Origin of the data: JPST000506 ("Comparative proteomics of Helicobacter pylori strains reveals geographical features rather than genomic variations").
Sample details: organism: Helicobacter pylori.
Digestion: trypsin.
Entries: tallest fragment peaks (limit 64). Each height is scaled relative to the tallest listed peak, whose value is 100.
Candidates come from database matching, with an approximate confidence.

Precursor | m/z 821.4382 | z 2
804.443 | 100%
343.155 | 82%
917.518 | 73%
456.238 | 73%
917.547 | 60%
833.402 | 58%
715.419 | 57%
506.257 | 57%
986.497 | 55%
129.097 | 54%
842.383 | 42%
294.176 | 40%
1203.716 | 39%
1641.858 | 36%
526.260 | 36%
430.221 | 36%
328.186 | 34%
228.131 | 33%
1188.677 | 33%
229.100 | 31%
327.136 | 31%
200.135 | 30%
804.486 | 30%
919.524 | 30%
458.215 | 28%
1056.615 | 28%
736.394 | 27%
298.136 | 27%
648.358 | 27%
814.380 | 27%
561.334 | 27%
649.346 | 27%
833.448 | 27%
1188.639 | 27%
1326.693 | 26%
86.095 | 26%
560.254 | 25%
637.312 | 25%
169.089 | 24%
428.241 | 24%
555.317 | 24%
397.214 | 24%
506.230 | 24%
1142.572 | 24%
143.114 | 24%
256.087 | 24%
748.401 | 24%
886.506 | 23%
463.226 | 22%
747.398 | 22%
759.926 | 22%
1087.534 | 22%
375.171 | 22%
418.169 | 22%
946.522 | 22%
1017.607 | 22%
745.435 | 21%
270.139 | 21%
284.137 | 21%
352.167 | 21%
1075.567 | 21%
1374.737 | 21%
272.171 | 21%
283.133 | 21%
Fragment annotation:
L/I immonium: 86.095
a1: 143.114
y2: 294.176
y4: 506.257
y5: 637.312
y6: 736.394
y7: 833.402
y8: 946.522
y9: 1075.567
y10: 1188.639
y11: 1374.737
Peptide candidates:
  (+57.02)-IPWIELPVMPDFK	70%
  anything else	30%
Neutral mass: 1640.862 Da